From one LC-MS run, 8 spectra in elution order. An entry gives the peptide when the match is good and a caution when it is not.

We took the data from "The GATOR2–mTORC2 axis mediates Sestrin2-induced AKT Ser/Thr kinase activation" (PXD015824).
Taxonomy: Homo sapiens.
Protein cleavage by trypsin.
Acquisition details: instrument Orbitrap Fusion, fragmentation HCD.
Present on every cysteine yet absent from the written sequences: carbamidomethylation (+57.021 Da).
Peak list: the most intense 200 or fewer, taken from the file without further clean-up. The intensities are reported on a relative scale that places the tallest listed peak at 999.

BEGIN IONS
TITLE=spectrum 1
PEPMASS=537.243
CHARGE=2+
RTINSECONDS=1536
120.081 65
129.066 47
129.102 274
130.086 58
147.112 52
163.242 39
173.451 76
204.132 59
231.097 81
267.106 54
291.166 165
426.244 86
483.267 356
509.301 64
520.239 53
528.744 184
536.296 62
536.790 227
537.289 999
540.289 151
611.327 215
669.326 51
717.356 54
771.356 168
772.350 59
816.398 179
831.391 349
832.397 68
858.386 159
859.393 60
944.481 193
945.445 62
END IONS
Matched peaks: 129.066 = b2, 426.244 = y4, 483.267 = y5, 611.327 = y6, 771.356 = y7, 858.386 = y8, 859.393 = y8 isotope
Possible identities:
#1 AGSSCQGPGPR (99%)
Modified residues: only the fixed ones; Elemental formula: C41H68N16O16S; Calculated monoisotopic mass: 1072.4720 Da; Backbone bonds with an ion: 6 of 10; Neutral mass: 1072.471 Da; Residues the ladder does not order: A1-G2, P8-R11

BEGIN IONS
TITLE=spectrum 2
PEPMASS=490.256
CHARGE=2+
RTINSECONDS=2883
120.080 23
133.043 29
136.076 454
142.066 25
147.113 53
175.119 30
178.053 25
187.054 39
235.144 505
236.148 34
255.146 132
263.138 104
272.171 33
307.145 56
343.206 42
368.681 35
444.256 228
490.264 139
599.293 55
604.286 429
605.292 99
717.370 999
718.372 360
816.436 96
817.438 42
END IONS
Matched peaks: 133.043 = imm. C(cam), 136.076 = imm. Y, 175.119 = y1, 235.144 = a2, 236.148 = a2 isotope, 255.146 = y2-NH3, 263.138 = b2, 272.171 = y2, 343.206 = y3, 444.256 = y4, 604.286 = y5, 605.292 = y5 isotope, 717.370 = y6, 718.372 = y6 isotope, 816.436 = y7, 817.438 = y7 isotope
Possible identities:
#1 YVLCTAPR (99%)
Modified residues: only the fixed ones; Elemental formula: C43H70N12O12S; Calculated monoisotopic mass: 978.4957 Da; Backbone bonds with an ion: 7 of 7; Neutral mass: 978.497 Da; Residues the ladder does not order: none

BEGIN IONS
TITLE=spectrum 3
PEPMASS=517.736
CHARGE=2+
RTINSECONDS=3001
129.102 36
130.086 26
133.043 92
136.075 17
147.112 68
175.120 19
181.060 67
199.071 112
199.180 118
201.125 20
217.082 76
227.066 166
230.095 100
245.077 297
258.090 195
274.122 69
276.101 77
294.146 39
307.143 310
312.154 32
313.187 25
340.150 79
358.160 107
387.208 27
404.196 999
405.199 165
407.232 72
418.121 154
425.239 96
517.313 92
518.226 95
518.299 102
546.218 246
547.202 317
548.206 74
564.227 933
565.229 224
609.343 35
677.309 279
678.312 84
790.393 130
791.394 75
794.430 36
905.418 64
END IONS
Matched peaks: 129.102 = y1-H2O, 130.086 = y1-NH3, 133.043 = imm. C(cam), 147.112 = y1, 217.082 = a2, 227.066 = b2-H2O, 230.095 = int(CP-CO), 245.077 = b2, 258.090 = int(CP), 274.122 = int(IC), 307.143 = y2, 340.150 = b3-H2O, 358.160 = b3, 387.208 = int(LIC), 404.196 = y3, 405.199 = y3 isotope, 418.121 = int(CPC), 546.218 = y4-H2O, 547.202 = y4-NH3, 548.206 = y4-NH3 isotope, 564.227 = y4, 565.229 = y4 isotope, 677.309 = y5, 678.312 = y5 isotope, 790.393 = y6, 791.394 = y6 isotope, 905.418 = y7
Possible identities:
#1 EDLICPCK (99%)
Modified residues: only the fixed ones; Elemental formula: C42H71N11O15S2; Calculated monoisotopic mass: 1033.4573 Da; Backbone bonds with an ion: 7 of 7; Neutral mass: 1033.457 Da; Residues the ladder does not order: none

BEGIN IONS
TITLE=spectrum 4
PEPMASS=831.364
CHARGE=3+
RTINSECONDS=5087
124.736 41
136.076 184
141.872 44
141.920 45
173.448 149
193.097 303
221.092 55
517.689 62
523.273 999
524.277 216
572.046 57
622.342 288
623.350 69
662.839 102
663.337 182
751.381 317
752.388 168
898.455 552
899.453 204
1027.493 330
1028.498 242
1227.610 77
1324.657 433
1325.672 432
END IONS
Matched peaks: 136.076 = imm. Y, 193.097 = a2, 221.092 = b2, 523.273 = y4, 524.277 = y4 isotope, 622.342 = y5, 623.350 = y5 isotope, 662.839 = y11 2+, 751.381 = y6, 752.388 = y6 isotope, 898.455 = y7, 899.453 = y7 isotope, 1027.493 = y8, 1028.498 = y8 isotope, 1227.610 = y10, 1324.657 = y11, 1325.672 = y11 isotope
Possible identities:
#1 GYNSDDNLCEPSLEFEVPNHR (90%)
Modified residues: only the fixed ones; Elemental formula: C105H154N30O39S; Calculated monoisotopic mass: 2491.0710 Da; Backbone bonds with an ion: 8 of 20; Neutral mass: 2491.070 Da; Residues the ladder does not order: G1-Y2, N3-E10, S12-L13, P18-R21

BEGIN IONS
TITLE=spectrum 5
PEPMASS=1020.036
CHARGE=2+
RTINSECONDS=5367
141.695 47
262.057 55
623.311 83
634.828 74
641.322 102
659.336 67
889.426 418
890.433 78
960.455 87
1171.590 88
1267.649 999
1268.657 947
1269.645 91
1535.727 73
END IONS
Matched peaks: 641.322 = b8-H2O, 659.336 = b8, 889.426 = y9, 890.433 = y9 isotope, 960.455 = y10, 1267.649 = y13, 1268.657 = y13 isotope
Possible identities:
#1 TGALSTGALPPLAPEGDSVASK (60%)
Neutral mass: 2038.057 Da

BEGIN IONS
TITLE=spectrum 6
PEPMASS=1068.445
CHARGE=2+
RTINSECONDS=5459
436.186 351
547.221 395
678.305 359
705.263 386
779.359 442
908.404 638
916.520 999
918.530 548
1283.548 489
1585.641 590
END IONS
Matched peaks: 436.186 = y3, 547.221 = y4-H2O, 678.305 = y5, 705.263 = b7-NH3, 779.359 = y6, 908.404 = y7, 1283.548 = y10, 1585.641 = y13
Possible identities:
#1 YGGCLGNMNNFETLEECK (90%)
Modified residues: only the fixed ones; Elemental formula: C88H134N24O32S3; Calculated monoisotopic mass: 2134.8758 Da; Backbone bonds with an ion: 6 of 17; Neutral mass: 2134.875 Da; Residues the ladder does not order: Y1-L5, G6-M8, N9-F11, L14-E15, E16-K18

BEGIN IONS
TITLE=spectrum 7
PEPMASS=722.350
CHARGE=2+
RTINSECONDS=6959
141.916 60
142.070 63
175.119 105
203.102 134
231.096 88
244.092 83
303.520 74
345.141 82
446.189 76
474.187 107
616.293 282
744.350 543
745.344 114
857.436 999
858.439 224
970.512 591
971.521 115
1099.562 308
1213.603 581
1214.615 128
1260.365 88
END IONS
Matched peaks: 175.119 = y1, 203.102 = a2, 231.096 = b2, 244.092 = int(EN), 345.141 = b3, 446.189 = a4, 474.187 = b4, 616.293 = y4, 744.350 = y5, 857.436 = y6, 858.439 = y6 isotope, 970.512 = y7, 971.521 = y7 isotope, 1099.562 = y8, 1213.603 = y9, 1214.615 = y9 isotope
Possible identities:
#1 TENELLQMFYR (99%)
Modified residues: none; Elemental formula: C64H98N16O20S; Calculated monoisotopic mass: 1442.6864 Da; Backbone bonds with an ion: 7 of 10; Neutral mass: 1442.685 Da; Residues the ladder does not order: T1-E2, M8-Y10

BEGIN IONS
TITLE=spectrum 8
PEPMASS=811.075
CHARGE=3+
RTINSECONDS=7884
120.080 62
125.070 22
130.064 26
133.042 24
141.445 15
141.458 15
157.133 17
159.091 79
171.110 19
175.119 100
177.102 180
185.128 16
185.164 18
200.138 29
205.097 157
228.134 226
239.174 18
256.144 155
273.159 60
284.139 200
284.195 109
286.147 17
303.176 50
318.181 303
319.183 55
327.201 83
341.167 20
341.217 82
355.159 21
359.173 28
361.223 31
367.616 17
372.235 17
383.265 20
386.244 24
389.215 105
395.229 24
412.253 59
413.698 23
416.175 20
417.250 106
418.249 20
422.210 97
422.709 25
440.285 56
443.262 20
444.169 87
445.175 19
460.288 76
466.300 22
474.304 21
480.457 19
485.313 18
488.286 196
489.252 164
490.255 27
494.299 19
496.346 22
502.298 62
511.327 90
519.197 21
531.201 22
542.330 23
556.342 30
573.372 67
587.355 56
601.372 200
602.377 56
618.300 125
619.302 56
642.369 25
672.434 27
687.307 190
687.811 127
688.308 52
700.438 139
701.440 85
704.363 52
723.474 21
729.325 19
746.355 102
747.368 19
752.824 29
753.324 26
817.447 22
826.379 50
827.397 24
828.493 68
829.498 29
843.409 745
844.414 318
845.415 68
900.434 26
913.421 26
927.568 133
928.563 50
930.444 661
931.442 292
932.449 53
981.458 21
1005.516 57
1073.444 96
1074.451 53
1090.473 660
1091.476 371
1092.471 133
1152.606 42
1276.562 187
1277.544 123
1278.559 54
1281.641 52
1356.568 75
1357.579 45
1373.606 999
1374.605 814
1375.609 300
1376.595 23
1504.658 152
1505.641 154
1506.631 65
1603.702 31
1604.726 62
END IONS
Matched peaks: 120.080 = imm. F, 133.042 = imm. C(cam), 157.133 = int(AL-CO), 159.091 = imm. W, 175.119 = y1, 177.102 = a2, 185.128 = int(AL), 200.138 = int(VQ-CO), 205.097 = b2, 228.134 = int(VQ), 256.144 = int(PW-CO), 284.139 = int(PW), 284.195 = int(LVA), 286.147 = y2-NH3, 303.176 = y2, 318.181 = b3, 319.183 = b3 isotope, 327.201 = int(VQV), 341.217 = int(LVQ), 355.159 = int(PQE), 359.173 = int(QVM), 383.265 = int(VALV), 412.253 = int(ALVQ), 413.698 = y6-NH3 2+, 417.250 = b4, 422.210 = y6 2+, 422.709 = y6 2+ isotope, 440.285 = int(LVQV), 444.169 = int(PWC), 445.175 = int(PWC) isotope, 488.286 = b5, 489.252 = y3, 490.255 = y3 isotope, 531.201 = int(PWCS), 573.372 = a6, 601.372 = b6, 602.377 = b6 isotope, 618.300 = y4, 619.302 = y4 isotope, 687.307 = y10 2+, 687.811 = y10 2+ isotope, 688.308 = y10 2+ 2nd isotope, 700.438 = b7, 701.440 = b7 isotope, 729.325 = y5-NH3, 746.355 = y5, 752.824 = y11 2+, 753.324 = y11 2+ isotope, 826.379 = y6-NH3, 828.493 = b8, 829.498 = b8 isotope, 843.409 = y6, 844.414 = y6 isotope, 845.415 = y6 2nd isotope, 913.421 = y7-NH3, 927.568 = b9, 928.563 = b9 isotope, 930.444 = y7, 931.442 = y7 isotope, 932.449 = y7 2nd isotope, 1073.444 = y8-NH3, 1074.451 = y8-NH3 isotope, 1090.473 = y8, 1091.476 = y8 isotope, 1092.471 = y8 2nd isotope, 1276.562 = y9, 1356.568 = y10-NH3, 1357.579 = y10-NH3 isotope, 1373.606 = y10, 1374.605 = y10 isotope, 1375.609 = y10 2nd isotope, 1504.658 = y11, 1603.702 = y12
Possible identities:
#1 GFLVALVQVMPWCSPQEWQR (99%)
Modified residues: only the fixed ones; Elemental formula: C112H167N29O28S2; Calculated monoisotopic mass: 2430.1977 Da; Backbone bonds with an ion: 18 of 19; Neutral mass: 2430.203 Da; Residues the ladder does not order: G1-F2